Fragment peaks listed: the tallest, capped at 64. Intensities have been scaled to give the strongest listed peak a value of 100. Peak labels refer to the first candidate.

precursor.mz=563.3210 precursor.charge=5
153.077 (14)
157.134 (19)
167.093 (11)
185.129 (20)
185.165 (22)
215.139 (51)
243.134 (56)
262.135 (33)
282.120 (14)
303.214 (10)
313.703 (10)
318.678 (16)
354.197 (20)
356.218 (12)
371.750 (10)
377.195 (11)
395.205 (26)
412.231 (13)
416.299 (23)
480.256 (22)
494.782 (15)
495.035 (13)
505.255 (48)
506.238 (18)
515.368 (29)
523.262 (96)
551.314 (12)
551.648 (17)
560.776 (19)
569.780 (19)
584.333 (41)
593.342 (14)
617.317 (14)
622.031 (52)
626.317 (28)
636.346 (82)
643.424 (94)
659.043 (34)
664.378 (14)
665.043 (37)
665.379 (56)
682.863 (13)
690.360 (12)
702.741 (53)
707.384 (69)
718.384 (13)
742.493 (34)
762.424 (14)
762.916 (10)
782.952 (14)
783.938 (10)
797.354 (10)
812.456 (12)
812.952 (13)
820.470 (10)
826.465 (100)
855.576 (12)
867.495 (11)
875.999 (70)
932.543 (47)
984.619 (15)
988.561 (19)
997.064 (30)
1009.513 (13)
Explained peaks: y_14++ 826.465; b_4 523.262; y_5 643.424; b_5 636.346; y_15++ 875.999; b_6 707.384; int. LE 243.134; y_17+++ iso1 665.379; y_18+++ 702.741; y_16+++ 622.031; int. TL 215.139; b_4-H2O 505.255; y_16++ 932.543; y_15+++ 584.333; y_17+++ 665.043; y_6 742.493; b_4++ 262.135; y_17++ 997.064; y_4 515.368; b_3 395.205; y_3 416.299; int. LA 185.129; b_6++ 354.197; y_17-NH3++ 988.561; int. LA-CO 157.134; b_4-NH3 506.238; y_14+++ iso1 551.648; b_5++ 318.678; y_8 984.619; y_13++ 782.952; b_2 282.120; a_1 153.077; b_6-NH3 690.360; int. LEL 356.218; y_7 855.576; y_14+++ 551.314; b_3-H2O 377.195; y_15-NH3++ 867.495; y_5-NH3++ 313.703; y_6++ 371.750; y_2 303.214; b_7 820.470
Plausible peptides:
1. [Carbamyl]-HTLQLALELVSSRHAEELVQVLRK, fairly high, 85%
2. something unlisted, very low, 15%
Chemical formula: C123H210N38O37 | Calculated monoisotopic mass: 2811.5719 Da | Matched intensity: 80% | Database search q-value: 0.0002 | Observed mass: 2811.569 Da | Residues the ladder does not order: H1-T2, S12-E16, R23-K24

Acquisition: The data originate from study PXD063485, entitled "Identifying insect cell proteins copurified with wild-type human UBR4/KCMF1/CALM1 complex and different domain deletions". The sample was sourced from Trichoplusia ni. The sample: strain: High Five cells; material: purified recombinant human UBR4/KCMF1/CALM1 complex with copurified insect proteins; extract: HisTrap affinity and size-exclusion purification. Enzymatic digestion was performed using trypsin. Note that the data were acquired on Orbitrap Exploris 480 with HCD fragmentation.